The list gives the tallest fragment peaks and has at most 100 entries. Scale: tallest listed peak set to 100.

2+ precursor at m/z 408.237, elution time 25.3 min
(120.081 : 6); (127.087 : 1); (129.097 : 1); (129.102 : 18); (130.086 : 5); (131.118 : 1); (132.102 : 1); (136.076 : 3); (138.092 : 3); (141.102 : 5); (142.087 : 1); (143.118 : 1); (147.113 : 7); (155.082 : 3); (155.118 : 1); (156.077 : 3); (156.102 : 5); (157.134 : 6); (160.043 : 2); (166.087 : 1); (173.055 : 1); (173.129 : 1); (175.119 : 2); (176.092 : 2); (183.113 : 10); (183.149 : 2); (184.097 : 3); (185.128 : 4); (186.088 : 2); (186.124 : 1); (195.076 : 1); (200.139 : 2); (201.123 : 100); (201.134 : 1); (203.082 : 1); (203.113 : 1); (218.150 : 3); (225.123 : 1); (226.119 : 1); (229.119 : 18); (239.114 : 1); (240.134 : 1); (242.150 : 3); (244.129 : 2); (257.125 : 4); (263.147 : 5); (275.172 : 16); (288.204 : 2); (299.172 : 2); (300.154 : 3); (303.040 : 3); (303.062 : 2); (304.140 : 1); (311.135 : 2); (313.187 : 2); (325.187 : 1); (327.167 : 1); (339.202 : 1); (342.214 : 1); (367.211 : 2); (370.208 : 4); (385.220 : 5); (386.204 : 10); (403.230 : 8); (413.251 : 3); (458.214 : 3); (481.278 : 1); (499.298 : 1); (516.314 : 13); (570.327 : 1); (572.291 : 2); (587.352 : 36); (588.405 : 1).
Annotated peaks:
- 147.113: y1 +K
- 218.150: y2 +A
- 275.172: y3 +G
- 403.230: y4 +Q
- 516.314: y5 +L
- 587.352: y6 +A
- 229.119: b2 +DL
- 300.154: b3 +A
- 129.102: y1-H2O
- 130.086: y1-NH3
- 200.139: y2-H2O
- 385.220: y4-H2O
- 386.204: y4-NH3
- 570.327: y6-NH3
- 201.123: a2
- 157.134: int LA-CO
- 185.128: int LA
- 186.088: int QG
- 242.150: int LQ
- 257.125: int QGA
- 299.172: int LQG
- 313.187: int ALQ
- 370.208: int ALQG
Possible sequences:
  DLALQGAK - confident
Elemental formula: C35H62N10O12; Monoisotopic mass: 814.4549 Da; Share of listed intensity explained: 72%; Protein match: Chromogranin-A (CHGA, P10645); Taxon: Homo sapiens; Peptide ends: one end was not made by the enzyme

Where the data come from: The sample under study is from Homo sapiens. Conditioned medium collected 24 h after 10 µM forskolin stimulation; 10 kDa filtrate peptides desalted by C18 and SCX STAGE tips; nano-LC on Poroshell C18 (95 min gradient), Orbitrap HF-X, data-dependent top-15 HCD. Conditions of this sample: material: organoid conditioned medium; treatment: forskolin; dose: 10 µM; time: 24 h secretion after 5 days differentiation; extract: 10 kDa filtrate, endogenous peptides. Digestion: trypsin. Which fragmentation method? HCD.